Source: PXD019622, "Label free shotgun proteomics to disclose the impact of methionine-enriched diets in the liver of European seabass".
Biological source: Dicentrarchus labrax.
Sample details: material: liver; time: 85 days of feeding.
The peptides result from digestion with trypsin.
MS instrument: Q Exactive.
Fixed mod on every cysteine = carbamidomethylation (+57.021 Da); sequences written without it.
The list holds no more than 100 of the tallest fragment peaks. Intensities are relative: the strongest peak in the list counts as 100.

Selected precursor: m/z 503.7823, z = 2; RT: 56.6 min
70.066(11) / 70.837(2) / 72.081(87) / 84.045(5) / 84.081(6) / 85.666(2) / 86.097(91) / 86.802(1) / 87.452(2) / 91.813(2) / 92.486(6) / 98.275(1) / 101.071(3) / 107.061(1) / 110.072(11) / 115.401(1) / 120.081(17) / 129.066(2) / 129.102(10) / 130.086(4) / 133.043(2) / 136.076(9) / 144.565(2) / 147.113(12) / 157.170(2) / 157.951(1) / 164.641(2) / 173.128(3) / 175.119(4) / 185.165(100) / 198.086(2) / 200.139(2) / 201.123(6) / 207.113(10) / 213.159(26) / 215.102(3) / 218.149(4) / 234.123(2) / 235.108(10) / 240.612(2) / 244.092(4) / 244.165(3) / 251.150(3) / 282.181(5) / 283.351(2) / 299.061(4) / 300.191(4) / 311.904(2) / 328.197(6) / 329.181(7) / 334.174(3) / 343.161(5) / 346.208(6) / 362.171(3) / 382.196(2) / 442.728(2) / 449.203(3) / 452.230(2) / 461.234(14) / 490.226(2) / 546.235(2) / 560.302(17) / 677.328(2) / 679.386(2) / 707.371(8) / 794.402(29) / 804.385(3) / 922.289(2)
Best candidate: VLSFVDQAK 99%
PTMs: none
Error: +0.5 ppm
Explained intensity: 83%
Cleavages seen: 7 of 8
Matched peaks:
- 147.113: y1 +K
- 218.149: y2 +A
- 346.208: y3 +Q
- 461.234: y4 +D
- 560.302: y5 +V
- 707.371: y6 +F
- 794.402: y7 +S
- 213.159: b2 +VL
- 300.191: b3 +S
- 129.102: y1-H2O
- 130.086: y1-NH3
- 200.139: y2-H2O
- 201.123: y2-NH3
- 328.197: y3-H2O
- 329.181: y3-NH3
- 282.181: b3-H2O
- 185.165: a2
- 207.113: int. SF-CO
- 215.102: int. VD
- 235.108: int. SF
- 244.092: int. DQ
- 334.174: int. SFV
- 343.161: int. VDQ
- 362.171: int. FVD
- 449.203: int. SFVD
- 490.226: int. FVDQ
- 72.081: imm(V)
- 84.045: imm(Q-NH3)
- 84.081: imm(K-NH3)
- 86.097: imm(L/I)
- 101.071: imm(Q)
- 120.081: imm(F)